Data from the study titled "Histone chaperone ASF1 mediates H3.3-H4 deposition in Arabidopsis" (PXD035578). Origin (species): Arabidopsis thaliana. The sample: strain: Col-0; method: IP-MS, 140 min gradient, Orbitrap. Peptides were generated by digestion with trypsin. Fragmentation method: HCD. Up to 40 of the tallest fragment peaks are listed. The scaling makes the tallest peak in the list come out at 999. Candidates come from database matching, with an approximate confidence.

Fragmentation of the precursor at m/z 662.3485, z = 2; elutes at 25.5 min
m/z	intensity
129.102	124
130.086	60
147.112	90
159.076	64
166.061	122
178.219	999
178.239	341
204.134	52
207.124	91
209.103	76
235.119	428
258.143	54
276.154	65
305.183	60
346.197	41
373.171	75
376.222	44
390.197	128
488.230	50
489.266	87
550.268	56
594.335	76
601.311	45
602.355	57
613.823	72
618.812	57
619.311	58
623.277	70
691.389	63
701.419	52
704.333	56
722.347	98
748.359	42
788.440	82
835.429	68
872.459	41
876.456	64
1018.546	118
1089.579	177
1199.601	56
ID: PHATTDVLVNEK (confidence 99%)
Modifications: none
Calculated mass: 1322.6830 Da
Cleavages seen: 9 of 11
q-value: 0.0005
Interpreted peaks:
- y1+, 147.112
- y2+, 276.154
- y3+, 390.197
- y4+, 489.266
- y5+, 602.355
- y6+, 701.419
- y9+, 1018.546
- y10+, 1089.579
- y11++, 613.823
- b2+, 235.119
- b6+, 623.277
- b7+, 722.347
- b8+, 835.429
- y1-H2O+, 129.102
- y1-NH3+, 130.086
- y2-H2O+, 258.143
- y3-NH3+, 373.171
- b7-H2O+, 704.333
- a2+, 207.124
- int. HA, 209.103